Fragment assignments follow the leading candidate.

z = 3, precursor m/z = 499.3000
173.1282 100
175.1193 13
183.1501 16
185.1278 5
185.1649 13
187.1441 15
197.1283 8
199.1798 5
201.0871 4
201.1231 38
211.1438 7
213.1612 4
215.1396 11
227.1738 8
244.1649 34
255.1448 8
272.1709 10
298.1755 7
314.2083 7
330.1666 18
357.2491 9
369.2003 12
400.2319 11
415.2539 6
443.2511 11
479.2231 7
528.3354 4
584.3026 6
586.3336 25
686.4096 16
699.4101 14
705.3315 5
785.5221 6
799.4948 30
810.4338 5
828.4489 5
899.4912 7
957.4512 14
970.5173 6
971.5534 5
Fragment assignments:
- 175.1193: y1
- 272.1709: y2
- 400.2319: y3
- 586.3336: y5
- 699.4101: y6
- 828.4489: y7
- 899.4912: y8
- 970.5173: y9
- 213.1612: b2
- 255.1448: y2-NH3
- 810.4338: y7-H2O
- 185.1649: a2
- 314.2083: internal-SLI
- 330.1666: internal-ELS
Peptide call: IVSLIAAELSVQPR
Estimated probability: 99%
PTMs: none
Elemental formula: C67H118N18O20
Calculated mass: 1494.8770 Da
Explained intensity: 28%
Backbone bonds with an ion: 9 of 13
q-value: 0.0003
Protein's organism: Cupriavidus metallidurans
Residues whose order the peaks leave open: I1-V2, S3-I5, S10-V11

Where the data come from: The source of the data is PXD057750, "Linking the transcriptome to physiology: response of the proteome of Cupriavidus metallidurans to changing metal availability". The sample was sourced from Cupriavidus metallidurans CH34. The sample: medium: Tris-buffered mineral salt medium with sodium gluconate. Digested with trypsin. Fragmentation: HCD; instrument: Orbitrap Exploris 480.